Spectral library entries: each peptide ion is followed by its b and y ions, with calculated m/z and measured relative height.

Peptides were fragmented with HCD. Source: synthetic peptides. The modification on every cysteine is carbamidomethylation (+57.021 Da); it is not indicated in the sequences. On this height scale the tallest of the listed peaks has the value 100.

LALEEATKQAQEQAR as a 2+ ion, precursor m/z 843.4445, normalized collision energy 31
m/z=175.12, int=17, assignment=y_1; m/z=185.13, int=46, assignment=b_2; m/z=246.16, int=10, assignment=y_2; m/z=298.21, int=24, assignment=b_3; m/z=374.21, int=19, assignment=y_3; m/z=427.26, int=17, assignment=b_4; m/z=479.76, int=6, assignment=y_8^2; m/z=503.26, int=17, assignment=y_4;
m/z=530.28, int=6, assignment=y_9^2; m/z=556.30, int=12, assignment=b_5; m/z=565.80, int=13, assignment=y_10^2; m/z=627.33, int=12, assignment=b_6; m/z=630.32, int=35, assignment=y_11^2; m/z=631.32, int=25, assignment=y_5; m/z=694.84, int=34, assignment=y_12^2; m/z=702.35, int=65, assignment=y_6;
m/z=728.38, int=8, assignment=b_7; m/z=751.38, int=80, assignment=y_13^2; m/z=756.39, int=1, assignment=b_14^2; m/z=786.90, int=36, assignment=y_14^2; m/z=830.41, int=100, assignment=y_7; m/z=856.48, int=7, assignment=b_8; m/z=958.51, int=62, assignment=y_8; m/z=984.54, int=13, assignment=b_9;
m/z=1055.57, int=5, assignment=b_10; m/z=1059.55, int=78, assignment=y_9; m/z=1130.59, int=61, assignment=y_10; m/z=1183.63, int=4, assignment=b_11; m/z=1259.63, int=46, assignment=y_11; m/z=1312.67, int=5, assignment=b_12; m/z=1388.68, int=26, assignment=y_12; m/z=1440.73, int=2, assignment=b_13;
m/z=1501.76, int=8, assignment=y_13; m/z=1511.77, int=2, assignment=b_14

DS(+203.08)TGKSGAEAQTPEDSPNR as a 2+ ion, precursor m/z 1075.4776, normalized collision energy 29
m/z=175.12, int=5, assignment=y_1; m/z=386.21, int=10, assignment=y_3; m/z=473.25, int=100, assignment=y_4; m/z=588.27, int=9, assignment=y_5; m/z=793.87, int=14, assignment=y_15^2; m/z=814.37, int=68, assignment=y_7; m/z=822.38, int=9, assignment=y_16^2; m/z=915.42, int=35, assignment=y_8;
m/z=1043.48, int=8, assignment=y_9; m/z=1114.51, int=35, assignment=y_10; m/z=1243.55, int=10, assignment=y_11; m/z=1371.61, int=21, assignment=y_13; m/z=1458.65, int=28, assignment=y_14

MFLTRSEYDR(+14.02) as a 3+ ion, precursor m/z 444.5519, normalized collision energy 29
m/z=189.13, int=11, assignment=y_1; m/z=279.12, int=4, assignment=b_2; m/z=420.20, int=1, assignment=y_6^2; m/z=467.22, int=3, assignment=y_3; m/z=470.73, int=18, assignment=y_7^2; m/z=527.27, int=95, assignment=y_8^2; m/z=600.80, int=100, assignment=y_9^2; m/z=683.30, int=4, assignment=y_5

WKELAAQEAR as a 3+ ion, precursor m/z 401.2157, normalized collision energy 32
m/z=158.09, int=20, assignment=b_2^2; m/z=175.12, int=50, assignment=y_1; m/z=246.16, int=100, assignment=y_2; m/z=252.13, int=4, assignment=y_4^2; m/z=287.65, int=2, assignment=y_5^2; m/z=314.68, int=2, assignment=b_5^2; m/z=315.18, int=11, assignment=b_2; m/z=350.19, int=4, assignment=b_6^2;
m/z=375.20, int=99, assignment=y_3; m/z=444.22, int=15, assignment=b_3; m/z=503.26, int=92, assignment=y_4; m/z=508.28, int=4, assignment=y_9^2; m/z=574.29, int=62, assignment=y_5; m/z=628.35, int=19, assignment=b_5; m/z=645.33, int=14, assignment=y_6; m/z=699.38, int=6, assignment=b_6;
m/z=758.42, int=10, assignment=y_7; m/z=887.46, int=5, assignment=y_8

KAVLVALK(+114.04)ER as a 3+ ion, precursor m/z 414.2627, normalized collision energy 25
m/z=175.12, int=7, assignment=y_1; m/z=200.14, int=2, assignment=b_2; m/z=256.18, int=2, assignment=b_5^2; m/z=273.65, int=6, assignment=y_3^2; m/z=291.70, int=4, assignment=b_6^2; m/z=299.21, int=8, assignment=b_3; m/z=304.16, int=36, assignment=y_2; m/z=330.20, int=28, assignment=y_4^2;
m/z=365.71, int=16, assignment=y_5^2; m/z=412.29, int=53, assignment=b_4; m/z=415.25, int=2, assignment=y_6^2; m/z=469.31, int=2, assignment=b_8^2; m/z=511.36, int=56, assignment=b_5; m/z=546.30, int=100, assignment=y_3; m/z=582.40, int=61, assignment=b_6; m/z=659.38, int=57, assignment=y_4;
m/z=695.48, int=9, assignment=b_7; m/z=730.42, int=48, assignment=y_5; m/z=829.49, int=4, assignment=y_6

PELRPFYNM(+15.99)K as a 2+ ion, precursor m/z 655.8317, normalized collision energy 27
m/z=147.11, int=29, assignment=y_1; m/z=227.10, int=29, assignment=b_2; m/z=294.15, int=29, assignment=y_2; m/z=408.19, int=14, assignment=y_3; m/z=496.29, int=43, assignment=b_4; m/z=509.26, int=43, assignment=b_8^2; m/z=542.78, int=100, assignment=y_8^2; m/z=582.78, int=43, assignment=b_9^2;
m/z=740.41, int=14, assignment=b_6; m/z=815.38, int=29, assignment=y_6; m/z=903.47, int=43, assignment=b_7; m/z=1017.52, int=57, assignment=b_8

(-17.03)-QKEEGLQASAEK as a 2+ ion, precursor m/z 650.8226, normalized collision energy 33
m/z=147.11, int=40, assignment=y_1; m/z=240.13, int=96, assignment=b_2; m/z=276.16, int=21, assignment=y_2; m/z=347.19, int=22, assignment=y_3; m/z=369.18, int=57, assignment=b_3; m/z=434.22, int=51, assignment=y_4; m/z=477.73, int=2, assignment=b_9^2; m/z=498.22, int=30, assignment=b_4;
m/z=505.26, int=64, assignment=y_5; m/z=555.24, int=12, assignment=b_5; m/z=595.31, int=6, assignment=y_11^2; m/z=633.32, int=63, assignment=y_6; m/z=668.33, int=12, assignment=b_6; m/z=746.40, int=23, assignment=y_7; m/z=796.38, int=12, assignment=b_7; m/z=803.43, int=100, assignment=y_8;
m/z=867.42, int=9, assignment=b_8; m/z=932.47, int=58, assignment=y_9; m/z=954.45, int=5, assignment=b_9; m/z=1025.49, int=9, assignment=b_10; m/z=1061.51, int=44, assignment=y_10; m/z=1154.53, int=9, assignment=b_11

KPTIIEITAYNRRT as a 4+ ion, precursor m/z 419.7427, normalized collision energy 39
m/z=120.07, int=8, assignment=y_1; m/z=226.15, int=67, assignment=b_2; m/z=273.66, int=2, assignment=y_4^2; m/z=276.17, int=8, assignment=y_2; m/z=327.20, int=17, assignment=b_3; m/z=355.19, int=10, assignment=y_5^2; m/z=390.71, int=100, assignment=y_6^2; m/z=440.29, int=77, assignment=b_4;
m/z=441.23, int=86, assignment=y_7^2; m/z=497.78, int=48, assignment=y_8^2; m/z=546.31, int=2, assignment=y_4; m/z=553.37, int=21, assignment=b_5; m/z=562.30, int=39, assignment=y_9^2; m/z=618.84, int=5, assignment=y_10^2; m/z=682.41, int=16, assignment=b_6; m/z=709.37, int=2, assignment=y_5;
m/z=780.41, int=2, assignment=y_6

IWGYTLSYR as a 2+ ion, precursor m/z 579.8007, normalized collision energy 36
m/z=175.12, int=7, assignment=y_1; m/z=300.17, int=8, assignment=b_2; m/z=338.18, int=2, assignment=y_2; m/z=357.19, int=3, assignment=b_3; m/z=425.21, int=6, assignment=y_3; m/z=538.30, int=6, assignment=y_4; m/z=639.35, int=16, assignment=y_5; m/z=802.41, int=10, assignment=y_6;
m/z=859.43, int=100, assignment=y_7; m/z=1045.51, int=21, assignment=y_8

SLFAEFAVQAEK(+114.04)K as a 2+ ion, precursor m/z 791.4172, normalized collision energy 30
m/z=147.11, int=4, assignment=y_1; m/z=201.12, int=59, assignment=b_2; m/z=348.19, int=66, assignment=b_3; m/z=389.25, int=56, assignment=y_2; m/z=408.73, int=2, assignment=y_6^2; m/z=419.23, int=28, assignment=b_4; m/z=517.79, int=3, assignment=y_8^2; m/z=518.29, int=36, assignment=y_3;
m/z=548.27, int=31, assignment=b_5; m/z=582.31, int=2, assignment=y_9^2; m/z=589.33, int=70, assignment=y_4; m/z=617.82, int=5, assignment=y_10^2; m/z=691.36, int=20, assignment=y_11^2; m/z=695.34, int=13, assignment=b_6; m/z=717.39, int=59, assignment=y_5; m/z=766.38, int=18, assignment=b_7;
m/z=816.46, int=91, assignment=y_6; m/z=865.45, int=10, assignment=b_8; m/z=887.49, int=95, assignment=y_7; m/z=993.50, int=4, assignment=b_9; m/z=1034.56, int=100, assignment=y_8; m/z=1064.54, int=4, assignment=b_10; m/z=1163.61, int=53, assignment=y_9; m/z=1234.64, int=50, assignment=y_10;
m/z=1381.71, int=18, assignment=y_11